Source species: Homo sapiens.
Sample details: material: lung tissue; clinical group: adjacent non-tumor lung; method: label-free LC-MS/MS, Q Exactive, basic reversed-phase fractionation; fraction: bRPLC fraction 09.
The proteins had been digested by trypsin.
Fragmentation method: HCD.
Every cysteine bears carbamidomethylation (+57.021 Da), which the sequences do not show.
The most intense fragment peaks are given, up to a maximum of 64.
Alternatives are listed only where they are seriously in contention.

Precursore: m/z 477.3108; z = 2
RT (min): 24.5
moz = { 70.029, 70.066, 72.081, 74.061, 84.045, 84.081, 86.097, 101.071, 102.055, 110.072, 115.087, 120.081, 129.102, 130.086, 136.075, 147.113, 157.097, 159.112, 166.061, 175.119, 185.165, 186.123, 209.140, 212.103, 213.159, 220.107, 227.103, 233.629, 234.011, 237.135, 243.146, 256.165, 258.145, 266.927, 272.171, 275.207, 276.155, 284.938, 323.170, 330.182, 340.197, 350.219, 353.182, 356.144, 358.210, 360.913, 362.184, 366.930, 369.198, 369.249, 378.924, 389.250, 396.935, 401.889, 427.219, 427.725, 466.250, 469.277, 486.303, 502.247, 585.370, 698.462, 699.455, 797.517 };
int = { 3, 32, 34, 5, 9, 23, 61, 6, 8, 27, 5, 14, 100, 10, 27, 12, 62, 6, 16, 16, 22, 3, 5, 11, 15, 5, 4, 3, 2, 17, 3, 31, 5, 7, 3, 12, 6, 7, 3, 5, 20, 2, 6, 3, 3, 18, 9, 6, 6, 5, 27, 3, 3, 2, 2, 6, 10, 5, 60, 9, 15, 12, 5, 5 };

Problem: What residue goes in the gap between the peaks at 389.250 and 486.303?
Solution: The observed gap, 97.053, agrees with the residue mass of proline (P), 97.053.

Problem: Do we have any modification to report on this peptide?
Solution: Yes, specifically carbamylation on the N-terminus.

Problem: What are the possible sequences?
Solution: (+43.01)-IVLVPNKK, high, 99%

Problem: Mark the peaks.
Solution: 129.102 is a1, 157.097 is b1, 86.097 is immonium L/I, 486.303 is y4, 72.081 is immonium V, 70.066 is immonium P, 256.165 is b2, 84.081 is immonium K-NH3, 185.165 is internal VL-CO, 340.197 is internal PNK, 213.159 is internal VL, 585.370 is y5, 147.113 is y1, 275.207 is y2, 212.103 is internal PN, 130.086 is y1-NH3, 369.249 is b3, 797.517 is y7, 469.277 is y4-NH3, 243.146 is internal NK, 389.250 is y3

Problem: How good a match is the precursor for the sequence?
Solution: That is an error of +0.1 ppm, since the calculated m/z is 477.3108.

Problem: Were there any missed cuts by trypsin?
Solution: Missed cleavage count: 1; located after K7.

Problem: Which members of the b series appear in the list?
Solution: b1, b2 and b3.

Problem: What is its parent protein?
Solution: Sterol 26-hydroxylase, mitochondrial (CYP27A1, Q02318), residues 514 to 521.